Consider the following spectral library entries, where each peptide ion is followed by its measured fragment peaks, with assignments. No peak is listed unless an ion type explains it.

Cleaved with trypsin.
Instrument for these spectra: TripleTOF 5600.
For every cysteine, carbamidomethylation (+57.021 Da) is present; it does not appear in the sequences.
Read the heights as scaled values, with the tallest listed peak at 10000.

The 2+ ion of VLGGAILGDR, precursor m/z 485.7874
> 158.0943:222 y(1)-NH3
> 171.1126:282 int LG
> 175.1176:1040 y(1)
> 185.1641:1632 a(2)
> 213.1584:1142 b(2)
> 228.1349:424 int LGG
> 270.1805:304 b(3)
> 273.1170:309 y(2)-NH3
> 290.1478:366 y(2)
> 299.1712:632 int LGGA
> 330.1350:282 y(3)-NH3
> 347.1729:286 y(3)
> 398.2340:242 b(5)
> 443.2178:282 y(4)-NH3
> 460.2506:1102 y(4)
> 511.3116:267 b(6)
> 573.3373:1020 y(5)
> 644.3760:284 y(6)
> 701.3992:794 y(7)
> 758.4153:10000 y(8)
> 871.5067:222 y(9)
Conf.: 99%

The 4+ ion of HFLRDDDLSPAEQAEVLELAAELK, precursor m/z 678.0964
> 260.1979:2566 y(2)
> 371.2329:1929 y(3)-H2O
> 389.2372:3282 y(3)
> 426.2000:1963 int PAEQ
> 450.2055:2539 b(7)++
> 460.2771:6409 y(4)
> 466.2282:2400 b(12)+++
> 531.3138:7725 y(5)
> 532.5861:2425 b(14)+++
> 541.2664:2693 b(9)-H2O++
> 644.3952:7418 y(6)
> 773.4407:6531 y(7)
> 862.9023:6716 b(15)++
> 863.3895:2637 b(15)++ iso1
> 886.5201:10000 y(8)
> 899.3965:4277 b(7)
> 912.4116:2131 b(16)++
> 985.5939:2144 y(9)
> 1012.4880:2016 b(8)
> 1033.5028:3789 b(18)++
> 1081.4962:2116 b(9)-H2O
> 1099.5175:2861 b(9)
> 1114.6362:3280 y(10)
> 1267.6051:9981 b(11)
> 1355.1813:4562 precursor++
> 1396.6436:7018 b(12)
> 1524.7046:6433 b(13)
> 1595.7300:5843 b(14)
> 1724.7537:8733 b(15)
Conf.: 99%

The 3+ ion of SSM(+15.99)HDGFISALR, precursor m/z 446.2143
> 110.0698:4543 imm(H)
> 120.0793:3862 imm(F)
> 131.0791:1220 int SA-CO
> 158.0911:1506 y(1)-NH3
> 159.0740:1091 int SA
> 175.1177:3562 y(1)
> 253.0917:2058 int HD
> 271.1749:3577 y(2)-NH3
> 288.2026:2377 y(2)
> 310.1130:905 int HDG
> 359.2418:4597 y(3)
> 395.1634:963 b(4)-CH4SO
> 429.2422:1378 y(4)-NH3
> 559.3575:7314 y(5)
> 567.2094:1103 b(6)-CH4SO
> 574.1882:979 b(5)
> 631.2157:3472 b(6)
> 714.2791:2522 b(7)-CH4SO
> 750.2905:4099 a(7)
> 760.2677:1155 b(7)-H2O
> 778.2887:10000 b(7)
Conf.: 99%